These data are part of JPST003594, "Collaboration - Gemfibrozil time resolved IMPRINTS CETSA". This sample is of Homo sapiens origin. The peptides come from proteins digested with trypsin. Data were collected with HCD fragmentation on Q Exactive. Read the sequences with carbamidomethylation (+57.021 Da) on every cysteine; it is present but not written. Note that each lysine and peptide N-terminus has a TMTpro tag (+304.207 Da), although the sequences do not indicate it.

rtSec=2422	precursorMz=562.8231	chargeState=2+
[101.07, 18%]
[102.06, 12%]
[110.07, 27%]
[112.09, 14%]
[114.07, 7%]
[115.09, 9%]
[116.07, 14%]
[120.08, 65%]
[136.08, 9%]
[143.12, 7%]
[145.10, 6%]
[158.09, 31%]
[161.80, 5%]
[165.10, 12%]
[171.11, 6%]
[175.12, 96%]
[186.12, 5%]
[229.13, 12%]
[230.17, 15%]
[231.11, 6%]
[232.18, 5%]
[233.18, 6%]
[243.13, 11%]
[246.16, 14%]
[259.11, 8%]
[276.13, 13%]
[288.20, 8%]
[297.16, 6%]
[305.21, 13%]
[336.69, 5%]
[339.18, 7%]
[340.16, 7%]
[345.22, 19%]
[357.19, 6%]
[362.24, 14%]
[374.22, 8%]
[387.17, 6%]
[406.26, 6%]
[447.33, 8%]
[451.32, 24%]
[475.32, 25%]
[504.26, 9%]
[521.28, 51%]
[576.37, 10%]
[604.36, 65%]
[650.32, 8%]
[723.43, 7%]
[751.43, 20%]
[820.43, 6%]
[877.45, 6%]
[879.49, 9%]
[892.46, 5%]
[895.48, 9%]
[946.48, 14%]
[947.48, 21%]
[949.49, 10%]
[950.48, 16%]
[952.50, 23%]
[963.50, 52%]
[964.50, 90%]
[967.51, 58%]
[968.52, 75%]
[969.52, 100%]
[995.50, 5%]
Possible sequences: {"GLEFQAR": "high"}
Calculated monoisotopic mass: 1123.6310 Da | Precursor error: +0.5 ppm | Matched intensity: 41% | Bond coverage: 6 of 6 | Protein: EARP and GARP complex-interacting protein 1 (EIPR1, Q53HC9) | Residues: 10-16 | Protein's organism: Homo sapiens | Neutral mass: 1123.632 Da | Order not shown by the fragments: none
Marked peaks: 175.12 = y1 +R | 246.16 = y2 +A | 374.22 = y3 +Q | 521.28 = y4 +F | 650.32 = y5 +E | 362.24 = b1 +G | 475.32 = b2 +L | 604.36 = b3 +E | 751.43 = b4 +F | 879.49 = b5 +Q | 158.09 = y1-NH3 | 229.13 = y2-NH3 | 357.19 = y3-NH3 | 504.26 = y4-NH3 | 447.33 = a2 | 576.37 = a3 | 723.43 = a4 | 101.07 = imm. Q | 102.06 = imm. E | 112.09 = imm. R-NH3 | 120.08 = imm. F | 305.21 = whole tag